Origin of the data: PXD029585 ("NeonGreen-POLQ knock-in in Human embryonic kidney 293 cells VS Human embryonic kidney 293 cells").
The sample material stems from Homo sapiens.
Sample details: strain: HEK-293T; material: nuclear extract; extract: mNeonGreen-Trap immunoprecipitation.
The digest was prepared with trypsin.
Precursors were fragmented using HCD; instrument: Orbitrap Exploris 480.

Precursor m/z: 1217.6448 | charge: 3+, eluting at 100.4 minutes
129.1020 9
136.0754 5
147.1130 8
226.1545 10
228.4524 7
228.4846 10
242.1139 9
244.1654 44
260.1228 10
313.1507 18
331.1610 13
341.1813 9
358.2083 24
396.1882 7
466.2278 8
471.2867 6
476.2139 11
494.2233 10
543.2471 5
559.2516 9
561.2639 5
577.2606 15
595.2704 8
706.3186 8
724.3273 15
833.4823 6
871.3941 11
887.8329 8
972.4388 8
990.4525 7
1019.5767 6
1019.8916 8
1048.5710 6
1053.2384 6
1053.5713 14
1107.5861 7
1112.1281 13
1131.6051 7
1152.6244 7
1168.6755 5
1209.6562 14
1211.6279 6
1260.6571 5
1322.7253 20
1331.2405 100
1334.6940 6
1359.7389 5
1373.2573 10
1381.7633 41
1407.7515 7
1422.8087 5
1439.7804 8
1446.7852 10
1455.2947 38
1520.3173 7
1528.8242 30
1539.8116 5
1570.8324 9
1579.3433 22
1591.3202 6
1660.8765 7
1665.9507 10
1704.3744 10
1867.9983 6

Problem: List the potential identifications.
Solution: TGTAYTFFTPNNIKQVSDLISVLREANQAINPK (near certain)

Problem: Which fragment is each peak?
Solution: 129.1020 y1-H2O | 136.0754 Imm-Y | 147.1130 y1 | 226.1545 y2-H2O | 242.1139 b3-H2O | 244.1654 y2 | 260.1228 b3 | 313.1507 b4-H2O | 331.1610 b4 | 341.1813 y3-NH3 | 358.2083 y3 | 396.1882 internal TFF | 466.2278 a5 | 471.2867 y4 | 476.2139 b5-H2O | 494.2233 b5 | 559.2516 internal YTFF | 577.2606 b6-H2O | 595.2704 b6 | 724.3273 b7-H2O | 833.4823 y15 2+ | 871.3941 b8-H2O | 972.4388 b9-H2O | 990.4525 b9 | 1112.1281 y20 2+ | 1168.6755 y21 2+ | 1211.6279 precursor-H2O 3+ | 1322.7253 y24-NH3 2+ | 1331.2405 y24 2+ | 1373.2573 y25-NH3 2+ | 1381.7633 y25 2+ | 1439.7804 y13 | 1446.7852 y26-NH3 2+ | 1455.2947 y26 2+ | 1520.3173 y27-NH3 2+ | 1528.8242 y27 2+ | 1570.8324 y28-NH3 2+ | 1579.3433 y28 2+ | 1660.8765 y29 2+ | 1665.9507 y15 | 1704.3744 b31 2+ | 1867.9983 y17

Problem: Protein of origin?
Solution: Probable ATP-dependent RNA helicase DDX5 (DDX5, P17844), residues 438 to 470.

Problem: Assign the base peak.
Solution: Assignment for m/z 1331.2405: y24 2+, i.e. the last 24 residues (PNNIKQVSDLISVLREANQAINPK), charge 2+.

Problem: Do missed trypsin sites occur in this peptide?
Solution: The missed-cleavage count is 2, with no cut after K14 and R24.

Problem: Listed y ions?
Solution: y1, y2, y3, y4, y13, y15, y17, y20, y21, y24, y25, y26, y27, y28 and y29.